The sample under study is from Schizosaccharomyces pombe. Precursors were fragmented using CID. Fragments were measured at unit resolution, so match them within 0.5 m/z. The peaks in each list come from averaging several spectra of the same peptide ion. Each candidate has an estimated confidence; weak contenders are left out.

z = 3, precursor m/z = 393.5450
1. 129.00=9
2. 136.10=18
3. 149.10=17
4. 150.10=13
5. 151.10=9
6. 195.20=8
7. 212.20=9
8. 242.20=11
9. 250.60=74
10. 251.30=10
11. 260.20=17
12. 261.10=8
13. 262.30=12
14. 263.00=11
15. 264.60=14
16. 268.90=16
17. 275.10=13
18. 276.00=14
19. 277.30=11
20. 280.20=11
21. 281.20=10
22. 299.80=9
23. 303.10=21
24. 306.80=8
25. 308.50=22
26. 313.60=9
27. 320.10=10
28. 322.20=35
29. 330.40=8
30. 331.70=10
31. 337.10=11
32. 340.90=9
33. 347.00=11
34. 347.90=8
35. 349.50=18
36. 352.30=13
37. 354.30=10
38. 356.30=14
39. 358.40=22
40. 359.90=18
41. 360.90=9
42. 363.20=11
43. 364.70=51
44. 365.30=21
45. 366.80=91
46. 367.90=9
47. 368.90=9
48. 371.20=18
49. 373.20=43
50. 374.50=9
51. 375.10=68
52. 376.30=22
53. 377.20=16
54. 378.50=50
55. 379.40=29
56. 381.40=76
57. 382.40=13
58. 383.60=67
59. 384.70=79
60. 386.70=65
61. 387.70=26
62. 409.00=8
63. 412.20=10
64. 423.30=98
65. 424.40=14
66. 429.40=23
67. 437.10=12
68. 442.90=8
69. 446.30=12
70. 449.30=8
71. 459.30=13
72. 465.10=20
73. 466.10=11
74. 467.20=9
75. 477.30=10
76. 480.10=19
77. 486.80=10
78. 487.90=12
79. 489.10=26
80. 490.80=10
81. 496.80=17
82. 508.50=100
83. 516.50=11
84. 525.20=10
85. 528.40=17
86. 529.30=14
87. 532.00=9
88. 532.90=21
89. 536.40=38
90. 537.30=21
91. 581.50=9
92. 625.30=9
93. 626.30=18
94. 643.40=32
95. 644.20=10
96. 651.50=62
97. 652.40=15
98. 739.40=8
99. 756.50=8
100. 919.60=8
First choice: YGHAVDIYLK
Conf.: firm
Modified residues: none
Formula: C56H83N13O15
Calculated monoisotopic mass: 1177.6132 Da
Explained intensity: 24%
Bonds covered: 8 of 9
From protein: Heavy metal tolerance protein (hmt1, Q02592)
Marked peaks:
m/z 508.50: y9²⁺
m/z 423.30: y3
m/z 651.50: y5
m/z 536.40: y4
m/z 322.20: b6²⁺
m/z 643.40: b6
m/z 429.40: b4
m/z 358.40: b3
m/z 480.10: y8²⁺
m/z 528.40: b5
m/z 260.20: y2
m/z 652.40: y5 13C
m/z 424.40: y3 13C
m/z 756.50: b7
m/z 919.60: b8
m/z 330.40: a3